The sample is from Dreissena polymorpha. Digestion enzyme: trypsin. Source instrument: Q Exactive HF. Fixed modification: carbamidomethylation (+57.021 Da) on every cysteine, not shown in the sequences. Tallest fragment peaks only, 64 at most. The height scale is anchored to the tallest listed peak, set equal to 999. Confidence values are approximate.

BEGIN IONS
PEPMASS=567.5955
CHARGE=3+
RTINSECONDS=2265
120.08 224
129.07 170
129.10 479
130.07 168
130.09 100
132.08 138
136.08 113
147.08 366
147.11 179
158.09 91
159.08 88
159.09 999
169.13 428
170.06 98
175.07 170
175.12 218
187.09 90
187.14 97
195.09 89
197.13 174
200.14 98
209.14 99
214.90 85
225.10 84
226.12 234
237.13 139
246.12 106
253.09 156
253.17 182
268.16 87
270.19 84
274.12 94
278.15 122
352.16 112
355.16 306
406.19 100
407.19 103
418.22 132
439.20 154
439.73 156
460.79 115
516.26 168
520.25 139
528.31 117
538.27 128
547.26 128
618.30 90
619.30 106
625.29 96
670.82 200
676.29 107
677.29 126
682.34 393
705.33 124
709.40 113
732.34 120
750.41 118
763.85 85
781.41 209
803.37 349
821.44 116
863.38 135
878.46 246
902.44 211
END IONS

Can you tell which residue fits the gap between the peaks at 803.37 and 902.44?
Difference 99.07, in line with valine (V) (residue mass 99.07).

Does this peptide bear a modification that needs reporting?
Nope.

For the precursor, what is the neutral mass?
1699.765 Da, calculated as (m/z − 1.00728) × 3.

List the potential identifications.
SSWSVDHVATDTHMK (confident)

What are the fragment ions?
* 159.09 = imm(W)
* 129.10 = y1-H2O
* 147.08 = a2
* 803.37 = y7
* 902.44 = y8
* 670.82 = y12++
* 147.11 = y1
* 175.07 = b2
* 516.26 = y4
* 520.25 = y9++
* 278.15 = y2
* 732.34 = y6
* 352.16 = int VDH
* 130.09 = y1-NH3
* 618.30 = y11-H2O++
* 763.85 = y13++

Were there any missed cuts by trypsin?
None.

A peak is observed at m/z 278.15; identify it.
Peak at m/z 278.15, assigned y2: the last 2 residues (MK), charge 1+.

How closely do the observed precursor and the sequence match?
A theoretical m/z of 567.5947 puts the error at +1.3 ppm.